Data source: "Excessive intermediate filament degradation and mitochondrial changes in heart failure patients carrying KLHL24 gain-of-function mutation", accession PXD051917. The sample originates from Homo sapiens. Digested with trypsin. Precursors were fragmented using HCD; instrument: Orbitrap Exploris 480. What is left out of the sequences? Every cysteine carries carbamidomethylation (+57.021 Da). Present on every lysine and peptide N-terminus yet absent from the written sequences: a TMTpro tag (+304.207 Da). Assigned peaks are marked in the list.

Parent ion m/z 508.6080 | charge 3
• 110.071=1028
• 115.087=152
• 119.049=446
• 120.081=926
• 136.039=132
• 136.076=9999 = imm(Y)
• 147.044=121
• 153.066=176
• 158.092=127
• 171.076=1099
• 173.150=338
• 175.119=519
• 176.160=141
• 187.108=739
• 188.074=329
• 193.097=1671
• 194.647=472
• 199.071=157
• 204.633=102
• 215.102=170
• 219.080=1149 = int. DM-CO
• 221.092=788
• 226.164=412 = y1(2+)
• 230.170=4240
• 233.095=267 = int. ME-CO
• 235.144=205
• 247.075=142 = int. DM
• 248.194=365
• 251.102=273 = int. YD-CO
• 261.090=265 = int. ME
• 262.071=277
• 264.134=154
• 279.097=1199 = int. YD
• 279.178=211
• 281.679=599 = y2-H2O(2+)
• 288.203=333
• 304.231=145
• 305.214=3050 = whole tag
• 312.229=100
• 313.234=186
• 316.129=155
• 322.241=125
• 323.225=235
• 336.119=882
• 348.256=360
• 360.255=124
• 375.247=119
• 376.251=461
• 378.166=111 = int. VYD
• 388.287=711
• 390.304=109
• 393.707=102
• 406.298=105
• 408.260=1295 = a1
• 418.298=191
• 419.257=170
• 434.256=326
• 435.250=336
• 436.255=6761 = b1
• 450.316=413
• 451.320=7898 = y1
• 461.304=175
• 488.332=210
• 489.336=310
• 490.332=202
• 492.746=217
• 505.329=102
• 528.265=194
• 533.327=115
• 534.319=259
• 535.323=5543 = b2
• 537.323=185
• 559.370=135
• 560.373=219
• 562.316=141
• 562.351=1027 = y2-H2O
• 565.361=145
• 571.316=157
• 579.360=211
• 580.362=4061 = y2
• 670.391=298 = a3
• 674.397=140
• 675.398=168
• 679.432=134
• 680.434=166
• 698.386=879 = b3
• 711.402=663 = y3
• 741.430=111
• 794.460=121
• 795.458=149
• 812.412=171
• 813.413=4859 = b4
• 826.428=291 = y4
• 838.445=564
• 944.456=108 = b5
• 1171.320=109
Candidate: MVYDMEK 0.99
Mods: only the fixed ones
Formula: C55[13C]14H112N10[15N]4O19S2
Precursor error: +0.1 ppm
Intensity explained: 67%
Backbone bonds with an ion: 6 of 6
Source protein: Nicastrin (NCSTN, Q92542)
Location: 343-349
Order taken from the database: none